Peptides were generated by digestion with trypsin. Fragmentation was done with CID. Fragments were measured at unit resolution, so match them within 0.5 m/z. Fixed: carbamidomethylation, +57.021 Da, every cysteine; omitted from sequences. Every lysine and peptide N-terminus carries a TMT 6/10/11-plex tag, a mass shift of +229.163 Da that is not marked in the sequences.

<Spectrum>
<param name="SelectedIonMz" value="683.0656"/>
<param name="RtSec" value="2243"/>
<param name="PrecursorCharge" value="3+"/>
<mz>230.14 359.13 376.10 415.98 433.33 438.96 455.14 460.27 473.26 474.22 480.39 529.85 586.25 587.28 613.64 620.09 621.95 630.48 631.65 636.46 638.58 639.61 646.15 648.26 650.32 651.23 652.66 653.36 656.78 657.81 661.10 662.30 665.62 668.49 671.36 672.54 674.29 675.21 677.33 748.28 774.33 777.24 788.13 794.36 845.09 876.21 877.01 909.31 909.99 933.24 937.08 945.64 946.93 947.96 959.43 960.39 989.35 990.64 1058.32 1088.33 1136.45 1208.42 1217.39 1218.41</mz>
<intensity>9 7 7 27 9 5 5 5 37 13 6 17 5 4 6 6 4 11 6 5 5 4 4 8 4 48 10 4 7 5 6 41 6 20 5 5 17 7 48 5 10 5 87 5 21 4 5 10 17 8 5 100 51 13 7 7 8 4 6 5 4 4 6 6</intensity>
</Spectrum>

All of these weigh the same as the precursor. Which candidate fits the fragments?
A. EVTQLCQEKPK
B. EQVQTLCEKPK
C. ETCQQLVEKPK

Answer: C
Per candidate, the matched b and y ions number 11 for A, 11 for B and 20 for C.

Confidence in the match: confident, 99%
Annotated peaks: y1 = 376.10 | y3(2+) = 415.98 | b2 = 460.27 | y2 = 473.26 | y2 13C = 474.22 | y5(2+) = 529.85 | y6(2+) = 586.25 | b3 = 620.09 | y7(2+) = 650.32 | precursor-H2O(3+) = 677.33 | b4 = 748.28 | b9(2+) = 788.13 | y9(2+) = 794.36 | y10(2+) = 845.09 | b5 = 876.21 | y4 = 959.43 | b6 = 989.35 | b7 = 1088.33 | b8 = 1217.39